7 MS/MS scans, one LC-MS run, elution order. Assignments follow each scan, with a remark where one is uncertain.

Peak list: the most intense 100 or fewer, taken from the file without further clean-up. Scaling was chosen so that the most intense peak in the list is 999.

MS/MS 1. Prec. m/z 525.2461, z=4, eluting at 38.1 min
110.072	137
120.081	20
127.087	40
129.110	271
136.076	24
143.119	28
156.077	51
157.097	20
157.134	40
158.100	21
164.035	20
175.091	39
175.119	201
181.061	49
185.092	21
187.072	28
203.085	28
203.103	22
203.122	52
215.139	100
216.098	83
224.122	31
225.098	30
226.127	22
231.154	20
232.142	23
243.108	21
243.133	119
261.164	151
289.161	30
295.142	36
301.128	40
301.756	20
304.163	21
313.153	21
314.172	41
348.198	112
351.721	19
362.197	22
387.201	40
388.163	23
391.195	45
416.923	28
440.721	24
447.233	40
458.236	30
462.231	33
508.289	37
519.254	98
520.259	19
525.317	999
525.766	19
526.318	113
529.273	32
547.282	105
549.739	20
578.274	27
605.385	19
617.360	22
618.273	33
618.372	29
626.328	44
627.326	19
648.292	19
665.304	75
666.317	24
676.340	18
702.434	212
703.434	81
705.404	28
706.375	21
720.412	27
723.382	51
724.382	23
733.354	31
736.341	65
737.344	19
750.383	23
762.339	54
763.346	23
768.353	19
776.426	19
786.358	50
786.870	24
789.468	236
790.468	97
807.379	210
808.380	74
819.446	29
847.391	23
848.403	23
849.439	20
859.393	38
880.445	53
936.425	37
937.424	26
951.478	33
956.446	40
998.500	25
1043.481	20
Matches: no peptide assigned
Neutral mass: 2096.955 Da

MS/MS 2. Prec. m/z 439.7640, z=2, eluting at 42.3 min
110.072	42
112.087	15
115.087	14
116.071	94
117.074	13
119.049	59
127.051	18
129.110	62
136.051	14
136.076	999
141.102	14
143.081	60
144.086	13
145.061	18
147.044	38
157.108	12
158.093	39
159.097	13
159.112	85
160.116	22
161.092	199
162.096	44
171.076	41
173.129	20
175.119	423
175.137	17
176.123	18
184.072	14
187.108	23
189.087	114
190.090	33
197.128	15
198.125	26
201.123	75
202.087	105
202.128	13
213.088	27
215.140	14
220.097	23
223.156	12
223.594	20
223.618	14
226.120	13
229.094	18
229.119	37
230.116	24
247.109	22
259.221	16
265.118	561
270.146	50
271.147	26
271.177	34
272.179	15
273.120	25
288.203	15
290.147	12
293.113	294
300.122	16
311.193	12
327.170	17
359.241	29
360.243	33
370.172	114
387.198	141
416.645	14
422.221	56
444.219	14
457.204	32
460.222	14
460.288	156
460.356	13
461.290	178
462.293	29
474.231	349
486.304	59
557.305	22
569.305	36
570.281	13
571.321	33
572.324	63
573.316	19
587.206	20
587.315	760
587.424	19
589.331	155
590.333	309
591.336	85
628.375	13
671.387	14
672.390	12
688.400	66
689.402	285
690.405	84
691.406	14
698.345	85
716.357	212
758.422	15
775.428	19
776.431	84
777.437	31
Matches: {"HLLKPDR": 0.60, "other": 0.40}
Neutral mass: 877.513 Da
Fragment ions:
175.119	y1
290.147	y2
387.198	y3
628.375	y5
157.108	y1-H2O
158.093	y1-NH3
273.120	y2-NH3
370.172	y3-NH3
223.156	a2
110.072	H immonium
112.087	R-NH3 immonium
176.123	y1 iso1

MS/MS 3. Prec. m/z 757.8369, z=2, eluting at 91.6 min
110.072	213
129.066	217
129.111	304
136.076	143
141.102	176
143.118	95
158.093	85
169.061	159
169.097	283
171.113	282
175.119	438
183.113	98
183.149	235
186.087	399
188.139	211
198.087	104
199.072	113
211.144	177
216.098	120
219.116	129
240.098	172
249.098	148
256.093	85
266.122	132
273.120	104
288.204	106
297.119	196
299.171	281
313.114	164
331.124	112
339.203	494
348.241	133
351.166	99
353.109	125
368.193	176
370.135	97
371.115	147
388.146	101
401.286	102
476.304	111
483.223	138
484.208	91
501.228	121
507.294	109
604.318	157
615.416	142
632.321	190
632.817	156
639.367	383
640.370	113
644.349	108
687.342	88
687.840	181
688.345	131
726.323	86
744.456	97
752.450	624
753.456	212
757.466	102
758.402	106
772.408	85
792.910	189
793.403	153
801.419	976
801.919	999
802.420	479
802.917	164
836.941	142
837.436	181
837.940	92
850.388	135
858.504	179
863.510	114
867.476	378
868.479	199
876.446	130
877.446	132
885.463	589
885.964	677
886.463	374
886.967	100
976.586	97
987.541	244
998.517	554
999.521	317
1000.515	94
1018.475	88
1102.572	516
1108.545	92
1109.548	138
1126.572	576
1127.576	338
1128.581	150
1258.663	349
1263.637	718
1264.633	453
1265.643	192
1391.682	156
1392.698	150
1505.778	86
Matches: unidentified
Neutral mass: 1513.659 Da
Seems to contain ions of: EQGVDENETLLLR, charge 2, m/z 758.39; its peaks: y1 175.119, y2 288.204, y3 401.286, y5 615.416, y6 744.456, y7 858.504, y8 987.541, y9 1102.572, y11 1258.663

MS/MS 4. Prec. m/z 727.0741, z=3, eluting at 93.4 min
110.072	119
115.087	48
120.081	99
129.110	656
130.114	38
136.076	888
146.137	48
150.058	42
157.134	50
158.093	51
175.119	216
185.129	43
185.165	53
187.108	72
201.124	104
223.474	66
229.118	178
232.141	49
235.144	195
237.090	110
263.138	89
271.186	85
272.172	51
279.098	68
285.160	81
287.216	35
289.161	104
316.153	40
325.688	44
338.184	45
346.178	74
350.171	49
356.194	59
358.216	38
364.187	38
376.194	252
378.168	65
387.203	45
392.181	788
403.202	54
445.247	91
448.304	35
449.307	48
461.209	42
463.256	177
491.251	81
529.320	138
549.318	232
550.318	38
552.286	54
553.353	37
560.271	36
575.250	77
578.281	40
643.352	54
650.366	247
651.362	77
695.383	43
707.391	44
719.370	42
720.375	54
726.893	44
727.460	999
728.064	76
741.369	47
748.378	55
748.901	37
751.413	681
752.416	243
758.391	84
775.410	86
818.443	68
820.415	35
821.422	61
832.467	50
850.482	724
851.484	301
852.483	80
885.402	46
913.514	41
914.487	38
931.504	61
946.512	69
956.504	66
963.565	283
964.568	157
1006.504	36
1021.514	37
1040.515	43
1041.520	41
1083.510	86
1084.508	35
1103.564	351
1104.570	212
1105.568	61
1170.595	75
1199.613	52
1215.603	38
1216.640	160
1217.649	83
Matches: no reliable match
Neutral mass: 2178.200 Da

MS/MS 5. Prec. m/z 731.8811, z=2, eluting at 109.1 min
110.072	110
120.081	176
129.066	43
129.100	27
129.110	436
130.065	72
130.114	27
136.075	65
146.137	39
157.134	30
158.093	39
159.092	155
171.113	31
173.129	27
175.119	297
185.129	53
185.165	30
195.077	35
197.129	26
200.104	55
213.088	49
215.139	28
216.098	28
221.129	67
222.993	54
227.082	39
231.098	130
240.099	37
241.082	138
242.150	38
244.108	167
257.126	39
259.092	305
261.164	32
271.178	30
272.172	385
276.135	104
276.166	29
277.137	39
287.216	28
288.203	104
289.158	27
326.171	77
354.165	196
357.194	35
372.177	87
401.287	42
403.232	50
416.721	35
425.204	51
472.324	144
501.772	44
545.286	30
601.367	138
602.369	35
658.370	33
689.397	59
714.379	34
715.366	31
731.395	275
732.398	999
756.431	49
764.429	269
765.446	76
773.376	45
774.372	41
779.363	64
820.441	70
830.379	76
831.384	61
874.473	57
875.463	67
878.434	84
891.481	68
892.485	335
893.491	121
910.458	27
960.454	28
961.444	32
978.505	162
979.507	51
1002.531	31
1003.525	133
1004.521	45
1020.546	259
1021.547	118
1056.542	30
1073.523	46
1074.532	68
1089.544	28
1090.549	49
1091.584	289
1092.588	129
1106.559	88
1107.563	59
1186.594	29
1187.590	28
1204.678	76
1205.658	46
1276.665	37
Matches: {"EELAQQYEAILR": 0.99}
Bond coverage: 10 of 11 | Neutral mass: 1461.748 Da
Fragment ions:
175.119	y1
288.203	y2
401.287	y3
472.324	y4
601.367	y5
764.429	y6
892.485	y7
1020.546	y8
1091.584	y9
1204.678	y10
259.092	b2
372.177	b3
158.093	y1-NH3
271.178	y2-NH3
874.473	y7-H2O
875.463	y7-NH3
1002.531	y8-H2O
1003.525	y8-NH3
501.772	y8-H2O²⁺
241.082	b2-H2O
354.165	b3-H2O
425.204	b4-H2O
231.098	a2
157.134	internal LA-CO
185.129	internal LA
200.104	internal AQ
257.126	internal QQ
136.075	Y immonium
602.369	y5 iso1
893.491	y7 iso1
1004.521	y8-NH3 iso1
1021.547	y8 iso1
1092.588	y9 iso1

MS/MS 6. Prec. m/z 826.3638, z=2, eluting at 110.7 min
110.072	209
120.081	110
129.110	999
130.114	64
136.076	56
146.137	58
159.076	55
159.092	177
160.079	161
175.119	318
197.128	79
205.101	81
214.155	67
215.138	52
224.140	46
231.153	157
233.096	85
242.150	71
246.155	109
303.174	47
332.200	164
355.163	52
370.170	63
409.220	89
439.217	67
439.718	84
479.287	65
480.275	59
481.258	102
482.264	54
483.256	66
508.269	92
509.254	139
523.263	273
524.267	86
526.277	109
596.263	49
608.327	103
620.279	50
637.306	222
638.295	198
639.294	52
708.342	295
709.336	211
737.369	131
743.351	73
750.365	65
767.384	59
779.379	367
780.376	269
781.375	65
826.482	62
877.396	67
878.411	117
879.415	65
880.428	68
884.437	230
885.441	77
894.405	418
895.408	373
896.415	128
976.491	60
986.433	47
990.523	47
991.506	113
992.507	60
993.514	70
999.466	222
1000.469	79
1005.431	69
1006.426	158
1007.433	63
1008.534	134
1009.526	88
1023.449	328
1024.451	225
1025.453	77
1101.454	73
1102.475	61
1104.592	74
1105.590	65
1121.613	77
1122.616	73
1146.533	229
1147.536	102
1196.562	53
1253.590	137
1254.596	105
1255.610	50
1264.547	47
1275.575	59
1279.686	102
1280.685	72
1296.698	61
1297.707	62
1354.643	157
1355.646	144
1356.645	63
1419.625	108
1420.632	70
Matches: no reliable match
Neutral mass: 1650.713 Da

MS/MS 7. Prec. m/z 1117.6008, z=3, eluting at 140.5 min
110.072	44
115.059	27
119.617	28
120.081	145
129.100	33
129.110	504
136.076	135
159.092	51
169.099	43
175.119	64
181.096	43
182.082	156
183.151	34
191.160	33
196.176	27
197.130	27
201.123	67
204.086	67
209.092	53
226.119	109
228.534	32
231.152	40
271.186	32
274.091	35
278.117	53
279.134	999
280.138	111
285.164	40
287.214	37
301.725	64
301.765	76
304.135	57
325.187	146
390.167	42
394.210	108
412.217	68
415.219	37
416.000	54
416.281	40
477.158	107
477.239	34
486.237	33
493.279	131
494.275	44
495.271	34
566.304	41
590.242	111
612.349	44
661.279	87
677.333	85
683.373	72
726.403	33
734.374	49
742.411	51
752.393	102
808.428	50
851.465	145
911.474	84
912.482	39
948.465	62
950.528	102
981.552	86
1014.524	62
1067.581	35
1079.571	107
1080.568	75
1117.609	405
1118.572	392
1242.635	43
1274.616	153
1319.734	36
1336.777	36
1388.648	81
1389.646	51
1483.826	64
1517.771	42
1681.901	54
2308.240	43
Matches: no reliable match
Neutral mass: 3349.781 Da

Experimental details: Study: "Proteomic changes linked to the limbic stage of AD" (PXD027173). The origin of the sample is Homo sapiens. Postmortem brain regions affected in the limbic stage of Alzheimer's disease (Braak III-IV) were compared with control brains by global proteomics, acetylation stoichiometry and phosphoproteomics. The regions are total hippocampus, CA1, entorhinal cortex and perirhinal cortex. Only 7 runs are deposited here, all from Alzheimer's disease tissue, mostly phosphoproteome runs. Experimental condition: material: brain tissue, entorhinal cortex; clinical group: Alzheimer's disease (Braak stage III-IV); extract: NAS-d3 chemical acetylation, unenriched peptides (global proteome and acetylome). Protease: trypsin. Fragmentation: HCD; instrument: Q Exactive HF.